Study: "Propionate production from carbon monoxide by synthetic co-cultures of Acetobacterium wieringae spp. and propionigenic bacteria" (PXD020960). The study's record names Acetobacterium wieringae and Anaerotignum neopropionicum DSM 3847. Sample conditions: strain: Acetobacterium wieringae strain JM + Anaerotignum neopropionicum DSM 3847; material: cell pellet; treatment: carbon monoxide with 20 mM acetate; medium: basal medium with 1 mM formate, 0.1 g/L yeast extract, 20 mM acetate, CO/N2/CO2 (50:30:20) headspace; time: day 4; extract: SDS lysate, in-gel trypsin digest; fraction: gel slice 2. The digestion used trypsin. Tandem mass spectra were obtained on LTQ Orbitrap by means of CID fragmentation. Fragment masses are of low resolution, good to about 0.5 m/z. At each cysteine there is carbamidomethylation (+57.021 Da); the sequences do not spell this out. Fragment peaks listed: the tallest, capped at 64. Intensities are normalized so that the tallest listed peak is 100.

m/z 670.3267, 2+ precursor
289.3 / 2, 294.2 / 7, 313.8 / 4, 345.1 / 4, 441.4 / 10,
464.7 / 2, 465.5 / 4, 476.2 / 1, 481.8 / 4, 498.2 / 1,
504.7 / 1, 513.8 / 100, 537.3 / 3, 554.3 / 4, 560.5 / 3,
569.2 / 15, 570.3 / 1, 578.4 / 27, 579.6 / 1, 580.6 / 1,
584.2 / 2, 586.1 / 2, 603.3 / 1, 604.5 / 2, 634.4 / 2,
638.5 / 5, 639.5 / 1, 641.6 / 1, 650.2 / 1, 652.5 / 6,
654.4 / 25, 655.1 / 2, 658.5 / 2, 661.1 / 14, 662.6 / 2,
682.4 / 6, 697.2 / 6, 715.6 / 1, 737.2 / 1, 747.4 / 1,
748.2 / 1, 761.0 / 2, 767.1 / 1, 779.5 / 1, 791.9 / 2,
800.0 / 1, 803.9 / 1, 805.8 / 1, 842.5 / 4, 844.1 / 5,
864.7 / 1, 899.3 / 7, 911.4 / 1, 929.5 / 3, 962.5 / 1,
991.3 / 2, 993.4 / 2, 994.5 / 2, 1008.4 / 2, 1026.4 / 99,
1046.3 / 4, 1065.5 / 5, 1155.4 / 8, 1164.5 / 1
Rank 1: ALEPSCQIM(+15.99)FK - secure, 99%
PTMs: oxidation on M9
Formula: C58H94N14O18S2
Precursor error: +5.7 ppm
Bond coverage: 8 of 10
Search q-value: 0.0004
Neutral mass: 1338.639 Da
Assigned peaks:
- 294.2: y2
- 441.4: y3
- 465.5: y7++
- 513.8: y8++
- 537.3: y4-NH3
- 554.3: y4
- 569.2: y9-H2O++
- 578.4: y9++
- 661.1: precursor-H2O++
- 682.4: y5
- 842.5: y6
- 899.3: b8
- 929.5: y7
- 1026.4: y8
- 1046.3: b9
- 1155.4: y9